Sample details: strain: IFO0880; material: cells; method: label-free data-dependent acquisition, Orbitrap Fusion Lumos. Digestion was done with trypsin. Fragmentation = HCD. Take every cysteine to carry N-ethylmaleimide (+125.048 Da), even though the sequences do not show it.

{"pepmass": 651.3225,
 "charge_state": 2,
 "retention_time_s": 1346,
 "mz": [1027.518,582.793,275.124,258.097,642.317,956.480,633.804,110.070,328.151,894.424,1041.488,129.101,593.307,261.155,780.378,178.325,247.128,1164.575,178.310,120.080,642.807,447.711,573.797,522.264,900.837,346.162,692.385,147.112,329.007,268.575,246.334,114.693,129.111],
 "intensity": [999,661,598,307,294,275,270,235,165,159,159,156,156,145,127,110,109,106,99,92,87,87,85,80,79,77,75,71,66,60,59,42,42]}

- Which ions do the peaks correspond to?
  1027.518: y9
582.793: y10++
275.124: b2
642.317: precursor-H2O++
956.480: y8
110.070: immonium H
328.151: b3-H2O
894.424: b8
1041.488: b9
129.101: y1-H2O
593.307: y5
261.155: y2
780.378: b7
247.128: a2
1164.575: y10
120.080: immonium F
642.807: precursor-NH3++
447.711: b8++
522.264: y4
346.162: b3
147.112: y1

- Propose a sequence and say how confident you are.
  HHATYVANFNK
Match confidence: 99%

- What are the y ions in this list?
  y1, y2, y4, y5, y8, y9 and y10.